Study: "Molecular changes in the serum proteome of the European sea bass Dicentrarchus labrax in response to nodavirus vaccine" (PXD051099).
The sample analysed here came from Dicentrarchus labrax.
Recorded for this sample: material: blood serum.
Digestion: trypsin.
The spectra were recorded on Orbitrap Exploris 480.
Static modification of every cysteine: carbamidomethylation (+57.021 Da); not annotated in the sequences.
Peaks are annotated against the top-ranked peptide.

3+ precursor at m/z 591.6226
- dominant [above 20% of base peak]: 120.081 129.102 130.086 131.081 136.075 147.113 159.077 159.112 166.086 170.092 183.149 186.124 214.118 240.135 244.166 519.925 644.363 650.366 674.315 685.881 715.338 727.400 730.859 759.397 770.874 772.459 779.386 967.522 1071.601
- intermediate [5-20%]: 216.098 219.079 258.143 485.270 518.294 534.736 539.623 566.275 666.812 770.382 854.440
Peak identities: 147.113 [y1], 674.315 [y11^2+], 730.859 [y12^2+], 779.386 [y13^2+], 519.925 [y13^3+], 216.098 [b3], 129.102 [y1-H2O], 130.086 [y1-NH3], 258.143 [y2-NH3], 770.382 [y13-H2O^2+], 770.874 [y13-NH3^2+], 120.081 [Imm-F], 136.075 [Imm-Y]
Candidates, best first: {"GGTPLTDFIQYPAVQK, carrying a calcium ion in place of two protons (+37.947 Da) at an undetermined site": "about even"}
Precursor neutral mass: 1771.846 Da